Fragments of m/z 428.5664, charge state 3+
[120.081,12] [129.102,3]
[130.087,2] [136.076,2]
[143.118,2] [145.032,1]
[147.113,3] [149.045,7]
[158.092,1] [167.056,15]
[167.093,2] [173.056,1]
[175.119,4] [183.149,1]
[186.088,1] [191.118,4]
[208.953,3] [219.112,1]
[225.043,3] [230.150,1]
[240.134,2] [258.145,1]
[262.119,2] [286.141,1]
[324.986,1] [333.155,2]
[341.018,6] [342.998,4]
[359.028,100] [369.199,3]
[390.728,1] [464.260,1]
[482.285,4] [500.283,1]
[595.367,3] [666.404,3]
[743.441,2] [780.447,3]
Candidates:
1. DGLAFNALIH[Carbamidomethyl]R, 0.90
Molecular formula: C57H90N18O16
Theoretical neutral mass: 1282.6782 Da
Mass error: -0.7 ppm
Cleavages seen: 9 of 10
Order not shown by the fragments: D1-G2
Marked peaks: 175.119 (y1); 369.199 (y2); 482.285 (y3); 595.367 (y4); 666.404 (y5); 780.447 (y6); 390.728 (y6²⁺); 464.260 (y7²⁺); 173.056 (b2); 286.141 (b3); 158.092 (y1-NH3); 258.145 (a3); 120.081 (immonium F)

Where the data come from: Proteins were cut into peptides with trypsin. The mass spectrometer used was Q Exactive HF, with HCD as the fragmentation method.